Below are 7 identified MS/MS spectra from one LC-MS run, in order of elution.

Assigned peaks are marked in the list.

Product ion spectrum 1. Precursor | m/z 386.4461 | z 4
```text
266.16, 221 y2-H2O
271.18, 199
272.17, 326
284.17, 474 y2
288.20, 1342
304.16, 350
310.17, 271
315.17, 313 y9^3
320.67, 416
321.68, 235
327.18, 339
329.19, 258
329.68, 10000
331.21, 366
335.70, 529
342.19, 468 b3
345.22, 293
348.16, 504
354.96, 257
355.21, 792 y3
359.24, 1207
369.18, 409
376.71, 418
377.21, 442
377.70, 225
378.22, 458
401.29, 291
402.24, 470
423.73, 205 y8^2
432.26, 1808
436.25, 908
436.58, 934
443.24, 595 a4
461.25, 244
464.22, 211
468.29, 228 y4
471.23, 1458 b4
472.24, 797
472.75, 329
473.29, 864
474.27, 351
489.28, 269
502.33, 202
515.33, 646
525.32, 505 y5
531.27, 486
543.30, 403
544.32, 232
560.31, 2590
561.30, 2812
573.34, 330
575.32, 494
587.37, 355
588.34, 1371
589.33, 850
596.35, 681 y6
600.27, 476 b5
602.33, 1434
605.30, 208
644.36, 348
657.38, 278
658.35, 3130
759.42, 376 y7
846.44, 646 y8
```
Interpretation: ARNEEPSYAGLAHK 0.90
Mass error: -2.2 ppm; Cleavages seen: 10 of 13; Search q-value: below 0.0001; Source protein: DNA gyrase subunit A (gyrA, A0A7Y4MRZ6); Neutral mass: 1541.755 Da

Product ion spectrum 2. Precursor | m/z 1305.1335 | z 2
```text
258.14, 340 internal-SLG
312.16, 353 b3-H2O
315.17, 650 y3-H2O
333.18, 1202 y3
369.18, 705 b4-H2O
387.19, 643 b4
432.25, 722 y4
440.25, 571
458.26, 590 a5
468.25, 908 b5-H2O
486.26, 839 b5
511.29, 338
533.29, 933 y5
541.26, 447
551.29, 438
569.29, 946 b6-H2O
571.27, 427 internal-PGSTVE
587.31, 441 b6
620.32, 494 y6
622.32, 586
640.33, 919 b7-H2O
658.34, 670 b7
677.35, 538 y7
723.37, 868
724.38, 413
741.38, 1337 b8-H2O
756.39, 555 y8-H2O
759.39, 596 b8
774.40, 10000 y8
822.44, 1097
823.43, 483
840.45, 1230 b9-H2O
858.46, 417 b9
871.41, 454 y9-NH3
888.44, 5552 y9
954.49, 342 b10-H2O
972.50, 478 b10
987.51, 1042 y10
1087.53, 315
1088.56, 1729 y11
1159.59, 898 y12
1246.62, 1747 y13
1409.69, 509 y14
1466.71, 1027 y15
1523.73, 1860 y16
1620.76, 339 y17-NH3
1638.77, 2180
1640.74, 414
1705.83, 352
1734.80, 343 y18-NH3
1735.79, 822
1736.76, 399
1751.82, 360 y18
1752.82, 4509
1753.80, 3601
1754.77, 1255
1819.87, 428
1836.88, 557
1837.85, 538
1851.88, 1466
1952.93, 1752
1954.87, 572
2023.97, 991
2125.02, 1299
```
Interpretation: ESLGVTATVNNGGYSATVNPGSTVEGK 0.99
Mass error: -3.5 ppm; Cleavages seen: 21 of 26; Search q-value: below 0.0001; Source protein: Lipoprotein (MXAN_0522, Q1DEY2); Neutral mass: 2608.252 Da

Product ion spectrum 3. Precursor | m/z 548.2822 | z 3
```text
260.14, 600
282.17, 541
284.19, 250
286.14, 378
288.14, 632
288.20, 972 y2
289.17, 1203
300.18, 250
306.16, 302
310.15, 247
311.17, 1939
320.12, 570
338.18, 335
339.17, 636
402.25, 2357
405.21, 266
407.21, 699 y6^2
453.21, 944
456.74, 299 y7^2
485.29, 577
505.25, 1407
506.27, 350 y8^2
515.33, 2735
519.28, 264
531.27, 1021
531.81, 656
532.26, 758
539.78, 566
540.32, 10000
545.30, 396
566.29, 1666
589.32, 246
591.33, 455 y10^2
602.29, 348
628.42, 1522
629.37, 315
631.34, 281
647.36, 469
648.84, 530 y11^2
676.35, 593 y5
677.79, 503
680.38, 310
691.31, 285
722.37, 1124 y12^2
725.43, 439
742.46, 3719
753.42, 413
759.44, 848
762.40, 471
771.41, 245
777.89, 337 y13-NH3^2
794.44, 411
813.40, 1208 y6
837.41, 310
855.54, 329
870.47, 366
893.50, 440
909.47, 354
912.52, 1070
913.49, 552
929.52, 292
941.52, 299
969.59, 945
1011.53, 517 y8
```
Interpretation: AQFDGLVVHC[Carbamidomethyl]EVLR 0.90
Mass error: -3.0 ppm; Cleavages seen: 8 of 13; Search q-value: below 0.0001; Source protein: Activator of Hsp90 ATPase homologue 1/2-like C-terminal domain-containing protein (MXAN_7502, Q1CVG8); Neutral mass: 1641.825 Da

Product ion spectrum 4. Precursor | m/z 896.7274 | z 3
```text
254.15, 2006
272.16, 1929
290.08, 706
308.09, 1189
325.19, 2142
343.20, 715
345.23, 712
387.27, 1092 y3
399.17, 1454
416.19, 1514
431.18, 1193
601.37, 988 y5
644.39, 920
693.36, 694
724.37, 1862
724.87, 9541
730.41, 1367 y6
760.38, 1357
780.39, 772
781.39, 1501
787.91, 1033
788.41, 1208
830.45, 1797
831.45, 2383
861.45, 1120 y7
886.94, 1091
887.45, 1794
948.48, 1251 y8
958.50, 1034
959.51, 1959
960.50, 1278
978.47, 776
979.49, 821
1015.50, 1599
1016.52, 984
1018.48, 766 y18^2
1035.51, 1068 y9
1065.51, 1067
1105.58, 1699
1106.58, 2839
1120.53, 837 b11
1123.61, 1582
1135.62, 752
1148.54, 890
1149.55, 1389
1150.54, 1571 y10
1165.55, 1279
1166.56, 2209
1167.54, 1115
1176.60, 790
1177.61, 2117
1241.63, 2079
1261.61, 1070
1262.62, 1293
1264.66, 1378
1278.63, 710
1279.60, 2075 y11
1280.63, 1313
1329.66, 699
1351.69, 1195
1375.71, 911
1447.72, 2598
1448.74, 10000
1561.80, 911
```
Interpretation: SSFTDDPGTLVC[Carbamidomethyl]EEDSSMEDVLVR 0.90
Mass error: +0.9 ppm; Cleavages seen: 10 of 23; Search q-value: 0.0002; Neutral mass: 2687.160 Da
Another precursor seems to contribute: LASAPSSAFQGEWLLGR (2+), giving 343.20 b4 | 345.23 y3 | 644.39 y5 | 1105.58 y9

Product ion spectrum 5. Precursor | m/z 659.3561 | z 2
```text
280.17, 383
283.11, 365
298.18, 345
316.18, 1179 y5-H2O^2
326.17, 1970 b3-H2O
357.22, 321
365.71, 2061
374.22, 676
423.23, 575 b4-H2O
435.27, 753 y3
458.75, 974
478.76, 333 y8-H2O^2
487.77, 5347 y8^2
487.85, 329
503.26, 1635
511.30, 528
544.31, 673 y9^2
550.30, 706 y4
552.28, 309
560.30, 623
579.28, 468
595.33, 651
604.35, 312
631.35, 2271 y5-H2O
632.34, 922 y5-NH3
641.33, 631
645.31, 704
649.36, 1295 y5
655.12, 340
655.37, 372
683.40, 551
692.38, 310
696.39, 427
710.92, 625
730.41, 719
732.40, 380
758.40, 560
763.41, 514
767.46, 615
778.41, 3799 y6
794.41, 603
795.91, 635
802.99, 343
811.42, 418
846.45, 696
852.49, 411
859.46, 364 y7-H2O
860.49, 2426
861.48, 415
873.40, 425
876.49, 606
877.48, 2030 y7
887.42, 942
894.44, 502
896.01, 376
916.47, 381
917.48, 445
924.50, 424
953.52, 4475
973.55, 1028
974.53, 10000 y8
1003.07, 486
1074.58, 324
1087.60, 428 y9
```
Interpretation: ETLPVEVDLFR 0.99
Mass error: +0.0 ppm; Cleavages seen: 7 of 10; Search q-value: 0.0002; Source protein: Myxococcus xanthus double-CXXCG motif paralogous family (HNV28_00540, A0A7Y4ICT5); Neutral mass: 1316.698 Da

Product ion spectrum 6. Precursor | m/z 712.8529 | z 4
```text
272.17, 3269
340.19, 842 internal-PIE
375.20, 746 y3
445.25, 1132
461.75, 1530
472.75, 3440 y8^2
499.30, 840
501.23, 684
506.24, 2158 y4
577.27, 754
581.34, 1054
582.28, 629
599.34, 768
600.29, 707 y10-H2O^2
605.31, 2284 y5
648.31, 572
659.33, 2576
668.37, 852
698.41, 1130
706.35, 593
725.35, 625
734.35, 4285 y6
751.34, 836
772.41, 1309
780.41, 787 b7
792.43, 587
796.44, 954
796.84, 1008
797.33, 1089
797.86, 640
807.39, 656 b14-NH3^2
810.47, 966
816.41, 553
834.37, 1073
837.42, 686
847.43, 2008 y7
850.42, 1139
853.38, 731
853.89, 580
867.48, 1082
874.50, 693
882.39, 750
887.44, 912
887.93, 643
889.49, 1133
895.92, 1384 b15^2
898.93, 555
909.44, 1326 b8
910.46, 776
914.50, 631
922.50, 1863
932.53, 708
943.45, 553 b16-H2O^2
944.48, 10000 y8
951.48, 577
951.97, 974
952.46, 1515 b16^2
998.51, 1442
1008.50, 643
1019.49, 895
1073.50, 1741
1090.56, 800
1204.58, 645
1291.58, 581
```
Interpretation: VVPHAFEEPKYFEGC[Carbamidomethyl]LPIEVMAER with an M+1 precursor 0.90
Cleavages seen: 9 of 23; Neutral mass: 2847.382 Da (M+1 peak)
Another precursor seems to contribute: IIVTDGVFSMEGDIC[Carbamidomethyl]NLPR (3+), giving 272.17 y2 | 499.30 y4 | 599.34 b6 | 659.33 y5 | 698.41 b7 | 772.41 y6 | 887.44 y7 | 1073.50 y9 | 1291.58 y11

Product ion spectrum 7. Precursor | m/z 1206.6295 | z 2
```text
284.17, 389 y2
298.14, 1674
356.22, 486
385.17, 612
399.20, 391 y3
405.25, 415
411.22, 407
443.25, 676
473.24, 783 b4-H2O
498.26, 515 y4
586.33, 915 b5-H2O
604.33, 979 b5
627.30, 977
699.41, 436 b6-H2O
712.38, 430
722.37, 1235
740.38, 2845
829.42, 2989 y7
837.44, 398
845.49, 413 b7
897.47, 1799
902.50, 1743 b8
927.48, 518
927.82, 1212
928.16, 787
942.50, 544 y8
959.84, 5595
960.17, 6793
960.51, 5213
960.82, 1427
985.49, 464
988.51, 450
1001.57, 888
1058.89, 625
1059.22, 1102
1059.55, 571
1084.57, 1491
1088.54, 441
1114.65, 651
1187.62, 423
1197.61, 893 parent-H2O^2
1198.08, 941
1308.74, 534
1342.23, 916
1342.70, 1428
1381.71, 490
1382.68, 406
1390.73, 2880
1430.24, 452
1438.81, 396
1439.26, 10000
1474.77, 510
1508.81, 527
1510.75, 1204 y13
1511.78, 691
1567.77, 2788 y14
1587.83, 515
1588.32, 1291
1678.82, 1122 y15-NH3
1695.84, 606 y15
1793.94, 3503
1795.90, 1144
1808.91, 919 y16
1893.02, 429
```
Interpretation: ELTFLLQGPDQEVLPAYVDHK 0.90
Mass error: +3.0 ppm; Cleavages seen: 9 of 20; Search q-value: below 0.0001; Neutral mass: 2411.244 Da
Another precursor seems to contribute: LLESPEAPPPLTGSATYVPGMAEGHLVGGNLSVLSR (3+), giving 356.22 b3 | 443.25 b4 | 740.38 b7 | 837.44 b8 | 1001.57 y10 | 1114.65 y11 | 1308.74 y13 | 1508.81 y15 | 1793.94 y18

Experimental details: Source species: Myxococcus xanthus. Sample details: material: cells; treatment: biotin 100 µM and cephalexin 35 µg/ml; time: 4 h; medium: 1% CTT liquid medium; extract: streptavidin enrichment of biotinylated proteins, on-bead tryptic digest. The sample was digested using trypsin. The instrument was Orbitrap Exploris 480, and the fragmentation method was HCD.